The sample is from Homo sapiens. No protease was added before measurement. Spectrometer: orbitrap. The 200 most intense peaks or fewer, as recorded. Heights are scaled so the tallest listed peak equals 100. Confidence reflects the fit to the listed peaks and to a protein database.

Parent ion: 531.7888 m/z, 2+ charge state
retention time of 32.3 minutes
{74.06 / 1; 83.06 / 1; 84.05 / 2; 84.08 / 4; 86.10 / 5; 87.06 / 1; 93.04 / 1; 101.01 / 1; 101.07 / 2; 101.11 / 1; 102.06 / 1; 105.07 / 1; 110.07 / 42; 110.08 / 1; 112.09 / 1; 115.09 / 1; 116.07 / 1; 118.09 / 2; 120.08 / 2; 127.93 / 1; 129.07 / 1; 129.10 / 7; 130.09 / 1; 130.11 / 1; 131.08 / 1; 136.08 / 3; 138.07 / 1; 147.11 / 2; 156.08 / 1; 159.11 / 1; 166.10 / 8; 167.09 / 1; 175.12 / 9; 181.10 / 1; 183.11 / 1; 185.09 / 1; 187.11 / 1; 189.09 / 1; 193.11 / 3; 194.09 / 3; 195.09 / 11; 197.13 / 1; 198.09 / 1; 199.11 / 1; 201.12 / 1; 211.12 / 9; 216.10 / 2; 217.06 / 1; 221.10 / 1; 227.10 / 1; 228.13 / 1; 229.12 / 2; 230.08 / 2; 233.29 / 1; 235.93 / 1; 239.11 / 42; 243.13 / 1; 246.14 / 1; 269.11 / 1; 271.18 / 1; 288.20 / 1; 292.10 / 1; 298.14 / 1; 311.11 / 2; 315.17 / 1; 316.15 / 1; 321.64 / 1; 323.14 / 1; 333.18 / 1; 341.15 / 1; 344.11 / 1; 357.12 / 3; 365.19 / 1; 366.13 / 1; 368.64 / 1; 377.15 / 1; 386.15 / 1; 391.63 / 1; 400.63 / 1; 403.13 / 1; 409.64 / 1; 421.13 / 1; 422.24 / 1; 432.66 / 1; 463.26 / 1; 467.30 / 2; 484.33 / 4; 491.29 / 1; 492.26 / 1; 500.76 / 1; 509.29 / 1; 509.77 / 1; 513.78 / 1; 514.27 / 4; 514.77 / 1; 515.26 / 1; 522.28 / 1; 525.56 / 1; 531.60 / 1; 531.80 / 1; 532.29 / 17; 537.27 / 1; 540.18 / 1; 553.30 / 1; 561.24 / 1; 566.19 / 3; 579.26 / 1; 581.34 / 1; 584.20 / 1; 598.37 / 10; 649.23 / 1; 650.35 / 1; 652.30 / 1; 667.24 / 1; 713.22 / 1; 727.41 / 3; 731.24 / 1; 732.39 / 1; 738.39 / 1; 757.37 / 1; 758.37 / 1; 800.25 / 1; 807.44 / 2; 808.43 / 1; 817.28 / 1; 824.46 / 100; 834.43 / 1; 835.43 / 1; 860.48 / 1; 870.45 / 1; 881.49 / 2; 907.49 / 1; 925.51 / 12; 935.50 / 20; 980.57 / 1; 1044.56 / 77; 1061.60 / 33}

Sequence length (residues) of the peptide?
A total of 9 residues.

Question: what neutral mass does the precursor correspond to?
From (m/z − 1.00728) × 2 we get 1061.563 Da.

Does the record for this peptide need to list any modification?
No modifications to list.

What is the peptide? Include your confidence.
HTPENPVIR
Probability: 0.99

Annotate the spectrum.
imm(T) (74.06), imm(E-H2O) (84.05), imm(L/I) (86.10), imm(N) (87.06), imm(E) (102.06), imm(H) (110.07), imm(R-NH3) (112.09), y1 (175.12), internal-TP-H2O (181.10), internal-PV (197.13), internal-TP (199.11), a2 (211.12), b2-H2O (221.10), internal-PE (227.10), b2 (239.11), y2-NH3 (271.18), y2 (288.20), internal-PEN-H2O (323.14), internal-PEN (341.15), y8++ (463.26), y4-NH3 (467.30), y4 (484.33), b5-H2O (561.24), b5 (579.26), y5-NH3 (581.34), y5 (598.37), internal-PENPVI (650.35), y6 (727.41), b7-H2O (757.37), b7-H2O M+1 (758.37), y7-NH3 (807.44), y7 (824.46), b8-H2O (870.45), y8-H2O (907.49), y8 (925.51)

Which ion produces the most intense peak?
What appears at m/z 824.46 is y7, namely the last 7 residues (PENPVIR), charge 1+.

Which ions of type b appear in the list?
b2 and b5.

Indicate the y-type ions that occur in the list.
y1, y2, y4, y5, y6, y7 and y8.